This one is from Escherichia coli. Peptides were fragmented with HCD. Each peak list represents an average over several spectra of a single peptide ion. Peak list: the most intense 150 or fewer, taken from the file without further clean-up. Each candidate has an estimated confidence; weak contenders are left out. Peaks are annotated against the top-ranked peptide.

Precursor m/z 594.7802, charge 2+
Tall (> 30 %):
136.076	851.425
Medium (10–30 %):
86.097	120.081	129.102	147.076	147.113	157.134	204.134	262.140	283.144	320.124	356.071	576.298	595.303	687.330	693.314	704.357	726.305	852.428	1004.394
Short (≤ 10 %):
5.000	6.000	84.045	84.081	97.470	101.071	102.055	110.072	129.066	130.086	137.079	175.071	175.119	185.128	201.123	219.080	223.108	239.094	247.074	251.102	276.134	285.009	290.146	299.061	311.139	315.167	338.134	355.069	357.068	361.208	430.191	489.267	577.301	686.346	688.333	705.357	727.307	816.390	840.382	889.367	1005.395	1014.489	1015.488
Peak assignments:
m/z 136.076: immonium Y
m/z 851.425: y(7)
m/z 576.298: y(5)
m/z 704.357: y(6)
m/z 320.124: b(3)-H2O
m/z 283.144: int YF-CO
m/z 120.081: immonium F
m/z 147.076: a(2)
m/z 147.113: y(1)
m/z 852.428: y(7) isotope
m/z 687.330: y(6)-NH3
m/z 129.102: y(1)-H2O
m/z 262.140: y(2)
m/z 1014.489: y(8)
m/z 175.071: b(2)
m/z 251.102: int SY
m/z 101.071: immonium Q
m/z 84.081: immonium K-NH3
m/z 361.208: y(3)
m/z 223.108: int SY-CO
m/z 130.086: y(1)-NH3
m/z 276.134: int FQ
m/z 338.134: b(3)
m/z 84.045: immonium Q-NH3
m/z 137.079: immonium Y isotope
m/z 705.357: y(6) isotope
m/z 686.346: y(6)-H2O
m/z 577.301: y(5) isotope
m/z 311.139: int YF
m/z 315.167: int SQV
m/z 1015.488: y(8) isotope
m/z 489.267: y(4)
m/z 688.333: y(6)-NH3 isotope
m/z 430.191: int SQVD
Match: SSYFQSQVDK
Match confidence: 99%
Modified residues: none
Molecular formula: C52H77N13O19
Backbone bonds with an ion: 8 of 9
From protein: Hemolysin E, chromosomal (hlyE, P77335)
Location: 163-172
Organism: Escherichia coli